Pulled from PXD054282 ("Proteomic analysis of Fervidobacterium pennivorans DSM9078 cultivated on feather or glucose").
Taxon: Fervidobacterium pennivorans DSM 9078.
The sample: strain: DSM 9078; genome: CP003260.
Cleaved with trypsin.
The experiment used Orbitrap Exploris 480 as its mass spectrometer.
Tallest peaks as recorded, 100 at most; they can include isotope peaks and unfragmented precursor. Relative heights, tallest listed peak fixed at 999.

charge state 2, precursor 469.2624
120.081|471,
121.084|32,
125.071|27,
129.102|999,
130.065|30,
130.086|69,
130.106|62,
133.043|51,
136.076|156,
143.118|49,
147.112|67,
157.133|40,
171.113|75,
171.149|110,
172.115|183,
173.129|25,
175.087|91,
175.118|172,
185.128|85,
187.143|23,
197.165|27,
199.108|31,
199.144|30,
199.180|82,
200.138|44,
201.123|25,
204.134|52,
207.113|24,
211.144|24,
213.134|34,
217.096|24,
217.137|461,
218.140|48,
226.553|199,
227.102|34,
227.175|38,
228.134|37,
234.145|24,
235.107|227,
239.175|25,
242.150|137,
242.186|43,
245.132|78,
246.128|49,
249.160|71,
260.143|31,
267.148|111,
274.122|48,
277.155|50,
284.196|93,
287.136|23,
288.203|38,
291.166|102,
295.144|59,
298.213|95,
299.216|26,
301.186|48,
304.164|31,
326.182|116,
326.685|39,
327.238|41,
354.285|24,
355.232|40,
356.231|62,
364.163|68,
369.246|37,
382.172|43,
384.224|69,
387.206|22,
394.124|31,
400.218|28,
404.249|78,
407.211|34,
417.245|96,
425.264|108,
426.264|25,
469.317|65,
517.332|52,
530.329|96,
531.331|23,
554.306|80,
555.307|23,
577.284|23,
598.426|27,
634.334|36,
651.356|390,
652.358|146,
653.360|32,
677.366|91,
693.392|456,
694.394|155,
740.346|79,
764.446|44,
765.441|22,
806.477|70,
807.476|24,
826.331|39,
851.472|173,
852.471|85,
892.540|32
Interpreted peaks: y(1) 175.118; y(2) 304.164; y(3) 417.245; y(4) 530.329; y(5) 693.392; y(6) 806.477; b(2) 245.132; y(2)-NH3 287.136; y(3)-NH3 400.218; a(2) 217.137; imm(Y) 136.076; a(2) 13C 218.140; y(4) 13C 531.331; y(5) 13C 694.394; y(6) 13C 807.476
Call: MIYIIER
Probability correct: 99%
Alternatives: none
Precursor mass error: -0.0 ppm
Bonds covered: 6 of 6
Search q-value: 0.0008
Source protein: 2-C-methyl-D-erythritol 2,4-cyclodiphosphate synthase (ispF, H9U9N6)
Neutral mass: 936.510 Da
Probable second peptide in the scan: MKFFSLPEHIR/3 at m/z 468.92, with b(2) 260.143; y(2) 288.203; b(3) 407.211; y(3) 425.264; y(4) 554.306; y(5) 651.356; y(6) 764.446; y(7) 851.472